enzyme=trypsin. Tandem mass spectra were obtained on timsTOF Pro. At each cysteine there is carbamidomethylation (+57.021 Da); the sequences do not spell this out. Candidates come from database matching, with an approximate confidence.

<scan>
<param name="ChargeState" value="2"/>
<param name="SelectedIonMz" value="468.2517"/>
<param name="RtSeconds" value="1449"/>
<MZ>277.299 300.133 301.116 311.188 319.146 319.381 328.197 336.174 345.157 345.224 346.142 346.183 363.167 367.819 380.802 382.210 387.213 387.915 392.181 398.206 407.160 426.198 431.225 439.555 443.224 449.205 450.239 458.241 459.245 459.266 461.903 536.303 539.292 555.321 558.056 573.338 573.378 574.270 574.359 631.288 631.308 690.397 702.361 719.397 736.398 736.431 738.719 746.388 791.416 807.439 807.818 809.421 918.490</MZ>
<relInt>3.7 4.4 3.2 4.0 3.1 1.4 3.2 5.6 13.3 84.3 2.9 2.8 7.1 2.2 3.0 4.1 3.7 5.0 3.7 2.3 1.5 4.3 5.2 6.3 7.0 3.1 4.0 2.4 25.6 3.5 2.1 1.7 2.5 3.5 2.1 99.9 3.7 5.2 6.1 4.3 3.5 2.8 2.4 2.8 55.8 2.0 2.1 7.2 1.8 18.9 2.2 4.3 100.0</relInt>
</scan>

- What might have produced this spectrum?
    QAYIDGLR [confident]

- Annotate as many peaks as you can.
  - y5, 573.338
- y3, 345.224
- y6, 736.398
- precursor-H2O++, 459.245
- y7, 807.439
- b3-H2O, 345.157
- b3, 363.167
- y4-NH3, 443.224
- int(YID), 392.181
- y5-H2O, 555.321
- y3-NH3, 328.197
- int(YIDG), 449.205
- b3-NH3, 346.142
- b4-H2O, 458.241